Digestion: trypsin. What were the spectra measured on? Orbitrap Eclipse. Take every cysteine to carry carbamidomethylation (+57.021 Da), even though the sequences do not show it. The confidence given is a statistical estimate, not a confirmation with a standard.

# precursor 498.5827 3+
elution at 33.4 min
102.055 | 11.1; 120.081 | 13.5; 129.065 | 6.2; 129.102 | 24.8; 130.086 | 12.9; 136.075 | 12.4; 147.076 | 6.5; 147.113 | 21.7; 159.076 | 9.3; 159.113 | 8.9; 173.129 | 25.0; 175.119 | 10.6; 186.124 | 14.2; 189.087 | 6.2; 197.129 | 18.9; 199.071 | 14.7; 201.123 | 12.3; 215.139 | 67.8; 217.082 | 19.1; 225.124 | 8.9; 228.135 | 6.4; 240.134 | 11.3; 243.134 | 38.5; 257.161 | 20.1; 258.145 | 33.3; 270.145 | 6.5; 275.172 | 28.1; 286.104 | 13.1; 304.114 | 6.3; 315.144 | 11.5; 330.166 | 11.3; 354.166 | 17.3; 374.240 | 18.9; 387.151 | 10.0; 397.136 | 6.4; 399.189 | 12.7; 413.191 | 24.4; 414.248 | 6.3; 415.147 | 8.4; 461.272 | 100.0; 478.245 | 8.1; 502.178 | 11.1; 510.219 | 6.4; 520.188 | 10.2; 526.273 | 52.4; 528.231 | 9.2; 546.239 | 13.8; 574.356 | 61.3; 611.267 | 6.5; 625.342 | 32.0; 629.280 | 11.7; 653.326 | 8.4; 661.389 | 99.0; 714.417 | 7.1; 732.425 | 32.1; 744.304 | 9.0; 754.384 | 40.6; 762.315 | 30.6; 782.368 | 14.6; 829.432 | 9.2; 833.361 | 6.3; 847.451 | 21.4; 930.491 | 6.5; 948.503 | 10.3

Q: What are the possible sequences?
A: LESSETDASLSVQK, probability 99%

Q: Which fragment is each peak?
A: 461.272 -> y_4, 661.389 -> y_6, 215.139 -> a_2, 574.356 -> y_5, 243.134 -> b_2, 258.145 -> y_2-NH3, 732.425 -> y_7, 762.315 -> b_7, 275.172 -> y_2, 173.129 -> internal-SL-CO, 129.102 -> y_1-H2O, 147.113 -> y_1, 847.451 -> y_8, 257.161 -> y_2-H2O, 217.082 -> internal-ES, 374.240 -> y_3, 199.071 -> internal-ES-H2O, 546.239 -> b_5, 286.104 -> internal-ESS-H2O, 130.086 -> y_1-NH3, 399.189 -> b_4-H2O, 201.123 -> internal-SL, 629.280 -> b_6-H2O, 330.166 -> b_3, 102.055 -> E immonium, 948.503 -> y_9, 159.076 -> internal-AS, 528.231 -> b_5-H2O, 744.304 -> b_7-H2O, 225.124 -> b_2-H2O, 714.417 -> y_7-H2O, 930.491 -> y_9-H2O, 228.135 -> internal-VQ, 304.114 -> internal-ESS, 189.087 -> internal-ES-CO